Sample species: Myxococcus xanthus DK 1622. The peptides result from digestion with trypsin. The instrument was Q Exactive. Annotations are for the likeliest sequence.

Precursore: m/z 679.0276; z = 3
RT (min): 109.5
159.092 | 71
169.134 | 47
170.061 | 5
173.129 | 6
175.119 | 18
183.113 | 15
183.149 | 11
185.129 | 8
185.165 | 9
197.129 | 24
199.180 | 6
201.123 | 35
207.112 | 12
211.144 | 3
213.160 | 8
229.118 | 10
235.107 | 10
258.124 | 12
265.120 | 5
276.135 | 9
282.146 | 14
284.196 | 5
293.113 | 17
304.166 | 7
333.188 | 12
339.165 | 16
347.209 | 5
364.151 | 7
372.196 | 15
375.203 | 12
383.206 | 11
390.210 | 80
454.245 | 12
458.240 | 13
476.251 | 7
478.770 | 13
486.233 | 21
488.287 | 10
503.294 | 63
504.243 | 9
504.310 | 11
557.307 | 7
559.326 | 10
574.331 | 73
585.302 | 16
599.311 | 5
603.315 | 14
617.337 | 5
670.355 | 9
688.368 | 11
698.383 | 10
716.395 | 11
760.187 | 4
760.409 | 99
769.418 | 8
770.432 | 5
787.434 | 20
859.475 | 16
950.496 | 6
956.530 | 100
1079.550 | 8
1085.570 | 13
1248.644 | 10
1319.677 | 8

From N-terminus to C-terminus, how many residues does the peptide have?
19 residues long.

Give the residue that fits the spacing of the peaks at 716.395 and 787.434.
The difference is 71.039, which corresponds to alanine (A), residue mass 71.037.

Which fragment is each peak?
{"y1+ +R": 175.119, "y3+ +TG": 333.188, "y4+ +G": 390.210, "y5+ +I": 503.294, "y6+ +A": 574.331, "y7+ +W": 760.409, "y8+ +V": 859.475, "y9+ +P": 956.530, "y9++": 478.770, "y10+ +E": 1085.570, "y11+ +Y": 1248.644, "y12+ +A": 1319.677, "b2+ +EV": 229.118, "b5+ +AGF": 504.243, "b6+ +V": 603.315, "b7+ +L": 716.395, "b8+ +A": 787.434, "b9+ +Y": 950.496, "b10+ +E": 1079.550, "y4-H2O+": 372.196, "y6-NH3+": 557.307, "b3-H2O+": 282.146, "b4-H2O+": 339.165, "b5-H2O+": 486.233, "b6-H2O+": 585.302, "b7-H2O+": 698.383, "b8-H2O+": 769.418, "a2+": 201.123, "a5+": 476.251, "int. PV-CO": 169.134, "int. LA": 185.129, "int. VL-CO": 185.165, "int. PV": 197.129, "int. AY-CO": 207.112, "int. VL": 213.160, "int. AY": 235.107, "int. WA": 258.124, "int. YE-CO": 265.120, "int. AGF": 276.135, "int. VLA": 284.196, "int. YE": 293.113, "int. GFV": 304.166, "int. AYE": 364.151, "int. VAGF": 375.203, "int. PVW": 383.206, "int. PVWA": 454.245, "imm W": 159.092}

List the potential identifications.
EVAGFVLAYEPVWAIGTGR 99%

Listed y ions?
y1, y3, y4, y5, y6, y7, y8, y9, y10, y11 and y12.

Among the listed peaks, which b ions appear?
b2, b5, b6, b7, b8, b9 and b10.

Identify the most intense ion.
m/z 956.530 corresponds to y9+, i.e. the last 9 residues (PVWAIGTGR), charge 1+.

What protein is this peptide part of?
Triosephosphate isomerase (tpiA, Q1D8I9), residues 163 to 181.